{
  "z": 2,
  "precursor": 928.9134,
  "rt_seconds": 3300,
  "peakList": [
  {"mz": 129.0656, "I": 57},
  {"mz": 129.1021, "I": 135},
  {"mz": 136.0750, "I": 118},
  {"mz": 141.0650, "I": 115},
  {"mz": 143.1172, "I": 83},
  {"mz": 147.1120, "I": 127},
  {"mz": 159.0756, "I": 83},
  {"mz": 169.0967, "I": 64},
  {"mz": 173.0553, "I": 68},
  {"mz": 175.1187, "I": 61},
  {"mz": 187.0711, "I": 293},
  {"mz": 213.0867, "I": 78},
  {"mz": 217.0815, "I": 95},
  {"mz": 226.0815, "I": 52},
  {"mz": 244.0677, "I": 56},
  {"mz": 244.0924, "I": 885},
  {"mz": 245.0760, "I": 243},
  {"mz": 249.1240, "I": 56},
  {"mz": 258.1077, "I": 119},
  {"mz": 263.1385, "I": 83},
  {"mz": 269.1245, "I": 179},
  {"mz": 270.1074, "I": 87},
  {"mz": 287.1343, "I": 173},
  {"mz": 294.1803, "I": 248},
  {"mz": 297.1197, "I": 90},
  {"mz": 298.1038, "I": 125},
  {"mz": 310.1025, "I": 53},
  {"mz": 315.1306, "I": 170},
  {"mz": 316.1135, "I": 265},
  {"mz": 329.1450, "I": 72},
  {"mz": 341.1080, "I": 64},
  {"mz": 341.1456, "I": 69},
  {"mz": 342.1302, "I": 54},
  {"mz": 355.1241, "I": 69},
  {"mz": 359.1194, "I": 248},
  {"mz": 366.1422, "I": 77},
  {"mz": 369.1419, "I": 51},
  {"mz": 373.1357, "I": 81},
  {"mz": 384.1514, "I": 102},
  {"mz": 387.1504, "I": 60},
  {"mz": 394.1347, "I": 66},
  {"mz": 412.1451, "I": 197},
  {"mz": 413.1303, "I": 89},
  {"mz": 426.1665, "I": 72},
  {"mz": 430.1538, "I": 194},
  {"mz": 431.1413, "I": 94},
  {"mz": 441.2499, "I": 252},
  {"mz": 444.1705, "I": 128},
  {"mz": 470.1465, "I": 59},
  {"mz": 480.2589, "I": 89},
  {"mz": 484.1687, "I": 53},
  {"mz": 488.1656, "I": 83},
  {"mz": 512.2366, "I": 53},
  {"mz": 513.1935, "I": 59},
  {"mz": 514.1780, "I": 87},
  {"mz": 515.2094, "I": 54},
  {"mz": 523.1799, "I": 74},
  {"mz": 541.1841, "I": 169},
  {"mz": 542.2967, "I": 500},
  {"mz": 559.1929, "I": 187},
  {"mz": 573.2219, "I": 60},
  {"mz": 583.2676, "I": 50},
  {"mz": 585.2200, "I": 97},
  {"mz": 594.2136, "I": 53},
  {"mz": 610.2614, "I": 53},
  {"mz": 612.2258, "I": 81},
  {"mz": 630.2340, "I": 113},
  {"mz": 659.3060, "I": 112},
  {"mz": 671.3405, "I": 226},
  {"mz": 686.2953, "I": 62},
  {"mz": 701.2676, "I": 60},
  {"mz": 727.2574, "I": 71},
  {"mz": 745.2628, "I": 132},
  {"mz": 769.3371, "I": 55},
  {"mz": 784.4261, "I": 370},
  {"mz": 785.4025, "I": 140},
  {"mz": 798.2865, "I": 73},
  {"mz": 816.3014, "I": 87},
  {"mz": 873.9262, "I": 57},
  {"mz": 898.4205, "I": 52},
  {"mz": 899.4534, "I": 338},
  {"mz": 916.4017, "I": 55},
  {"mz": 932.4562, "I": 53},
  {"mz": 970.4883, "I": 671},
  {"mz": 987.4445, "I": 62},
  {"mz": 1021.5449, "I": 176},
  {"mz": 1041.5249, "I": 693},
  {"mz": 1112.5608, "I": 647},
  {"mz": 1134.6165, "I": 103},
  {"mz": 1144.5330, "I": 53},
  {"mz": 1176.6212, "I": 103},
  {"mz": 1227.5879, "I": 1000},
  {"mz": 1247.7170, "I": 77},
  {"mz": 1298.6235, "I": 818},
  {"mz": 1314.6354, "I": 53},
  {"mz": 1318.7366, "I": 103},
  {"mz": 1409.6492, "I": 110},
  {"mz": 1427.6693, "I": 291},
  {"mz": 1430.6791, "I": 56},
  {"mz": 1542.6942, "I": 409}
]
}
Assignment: ADGADEADAAADLETFFK
How sure: 99%
Other possibilities: none
Calculated monoisotopic mass: 1855.8112 Da | Mass error: +0.6 ppm | Matched intensity: 73% | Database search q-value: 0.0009 | From protein: Phosphocarrier, HPr family (HMP0721_0030, E6MDE8)
Peak labels: y1 = 147.11, y2 = 294.18, y3 = 441.25, y4 = 542.30, y5 = 671.34, y6 = 784.43, y7 = 899.45, y8 = 970.49, y9 = 1041.52, y10 = 1112.56, y11 = 1227.59, y12 = 1298.62, y13 = 1427.67, y14 = 1542.69, b2 = 187.07, b3 = 244.09, b4 = 315.13, b5 = 430.15, b6 = 559.19, b7 = 630.23, b8 = 745.26, b9 = 816.30, y1-H2O = 129.10, y13-H2O = 1409.65, b3-H2O = 226.08, b4-H2O = 297.12, b5-H2O = 412.15, b6-H2O = 541.18, b7-H2O = 612.23, b8-H2O = 727.26, b9-H2O = 798.29, a2 = 159.08, a4 = 287.13, GA internal = 129.07, DG internal = 173.06, DE-CO internal = 217.08, DE internal = 245.08, TF internal = 249.12, ADA internal = 258.11, ADE-H2O internal = 298.10, ADE internal = 316.11, ADAA internal = 329.15, DGAD internal = 359.12, GADE internal = 373.14, ADEA internal = 387.15, DEAD internal = 431.14

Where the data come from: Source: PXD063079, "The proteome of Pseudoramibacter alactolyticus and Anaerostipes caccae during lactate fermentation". The study covers Anaerostipes caccae and Pseudoramibacter alactolyticus. Experimental condition: material: cells; time: mid-exponential phase. enzyme=trypsin. Tandem mass spectra were obtained on Q Exactive by means of HCD fragmentation.